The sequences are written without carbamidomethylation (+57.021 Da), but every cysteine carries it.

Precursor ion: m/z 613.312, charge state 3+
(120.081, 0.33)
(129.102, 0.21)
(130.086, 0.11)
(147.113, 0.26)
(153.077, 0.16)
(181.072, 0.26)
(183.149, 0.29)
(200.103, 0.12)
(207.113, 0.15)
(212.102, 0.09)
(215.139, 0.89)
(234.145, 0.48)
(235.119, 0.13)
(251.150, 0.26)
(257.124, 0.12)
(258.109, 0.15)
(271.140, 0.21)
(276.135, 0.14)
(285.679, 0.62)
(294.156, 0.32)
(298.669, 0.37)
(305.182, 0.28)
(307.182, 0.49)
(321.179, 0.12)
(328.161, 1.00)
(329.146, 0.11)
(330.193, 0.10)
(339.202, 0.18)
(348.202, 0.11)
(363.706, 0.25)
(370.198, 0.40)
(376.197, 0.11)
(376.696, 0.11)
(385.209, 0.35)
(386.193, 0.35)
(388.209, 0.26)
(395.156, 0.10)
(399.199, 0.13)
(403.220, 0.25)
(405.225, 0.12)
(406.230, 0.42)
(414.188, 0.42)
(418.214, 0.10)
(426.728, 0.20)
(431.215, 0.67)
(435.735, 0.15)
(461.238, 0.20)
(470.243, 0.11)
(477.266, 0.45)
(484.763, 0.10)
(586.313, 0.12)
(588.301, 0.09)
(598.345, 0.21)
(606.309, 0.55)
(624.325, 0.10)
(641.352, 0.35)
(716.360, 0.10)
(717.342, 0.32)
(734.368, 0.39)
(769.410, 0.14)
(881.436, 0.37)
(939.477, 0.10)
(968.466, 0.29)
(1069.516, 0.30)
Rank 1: [+43.0058]-HLHPIQTSFQEATASK
Certainty: near certain, 99%
Not ruled out: -
Calculated mass: 1836.9119 Da
Matched intensity: 56%
Backbone bonds with an ion: 14 of 15
Labelled peaks: 147.113 [y_1], 234.145 [y_2], 305.182 [y_3], 406.230 [y_4], 477.266 [y_5], 606.309 [y_6], 734.368 [y_7], 881.436 [y_8], 968.466 [y_9], 1069.516 [y_10], 181.072 [b_1], 294.156 [b_2], 431.215 [b_3], 641.352 [b_5], 321.179 [b_5²⁺], 769.410 [b_6], 385.209 [b_6²⁺], 435.735 [b_7²⁺], 129.102 [y_1-H2O], 130.086 [y_1-NH3], 588.301 [y_6-H2O], 716.360 [y_7-H2O], 717.342 [y_7-NH3], 376.696 [b_6-NH3²⁺], 426.728 [b_7-H2O²⁺], 939.477 [b_8-H2O], 470.243 [b_8-H2O²⁺], 153.077 [a_1], 403.220 [a_3], 235.119 [HP internal], 251.150 [LH internal], 258.109 [QE internal], 276.135 [FQ internal], 329.146 [QEA internal], 339.202 [PIQ internal], 348.202 [LHP internal], 120.081 [imm(F)]

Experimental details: The sample comes from Homo sapiens. Sample details: clinical group: histologically normal; time: adult; material: CD4+ T cells; extract: basic reversed-phase peptide fractionation; method: basic reversed-phase fractionation, LTQ Orbitrap Elite; fraction: 12. Peptides were generated by digestion with trypsin. Ions fragmented via HCD.